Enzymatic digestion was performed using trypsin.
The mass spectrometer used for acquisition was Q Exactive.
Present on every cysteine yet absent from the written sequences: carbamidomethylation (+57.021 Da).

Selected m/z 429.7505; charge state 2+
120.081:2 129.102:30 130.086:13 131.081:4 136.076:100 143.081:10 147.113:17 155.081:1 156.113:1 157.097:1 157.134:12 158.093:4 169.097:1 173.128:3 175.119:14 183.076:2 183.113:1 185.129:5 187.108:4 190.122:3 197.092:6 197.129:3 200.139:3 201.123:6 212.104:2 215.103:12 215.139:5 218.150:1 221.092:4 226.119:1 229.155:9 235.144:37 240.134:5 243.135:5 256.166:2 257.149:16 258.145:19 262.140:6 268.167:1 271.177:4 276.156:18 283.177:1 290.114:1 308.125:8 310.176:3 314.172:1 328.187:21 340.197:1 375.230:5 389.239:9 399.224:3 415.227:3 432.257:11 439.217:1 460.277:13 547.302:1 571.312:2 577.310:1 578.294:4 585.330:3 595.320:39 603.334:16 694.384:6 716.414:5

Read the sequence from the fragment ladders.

Converting the precursor at m/z 429.7505 (2+) to neutral mass gives 857.486 Da.

y series (read from the C-terminus; start 19.018, water plus a proton):
y1 147.113: +128.095 = K
y2 276.156: +129.043 = E
y3 389.239: +113.083 = L/I
y4 460.277: +71.038 = A
y5 603.334: +143.057 = E(+14.02)
y6 716.414: +113.080 = L/I
End of the y ladder to MH+: 142.08 = possibly A + A

The b series is read from the N-terminus and starts from a proton (1.007):
b2 143.081: +142.074 = possibly A + A
b3 256.166: +113.085 = L/I
b4 399.224: +143.058 = E(+14.02)

Result: <142.074>LE[+14.0157]ALEK, incomplete where a mass is shown. Any L could be I.

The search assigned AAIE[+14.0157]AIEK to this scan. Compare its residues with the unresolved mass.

142.074 Da is AA, whose residues add up to 142.074.
The whole peptide comes to 857.486 Da, against 857.486 measured.

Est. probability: 90%
Labelled peaks:
147.113  y1
276.156  y2
389.239  y3
460.277  y4
603.334  y5
716.414  y6
143.081  b2
256.166  b3
399.224  b4
129.102  y1-H2O
130.086  y1-NH3
258.145  y2-H2O
585.330  y5-H2O
310.176  internal-AIE[+14.0157]-H2O
314.172  internal-AIE
328.187  internal-AIE[+14.0157]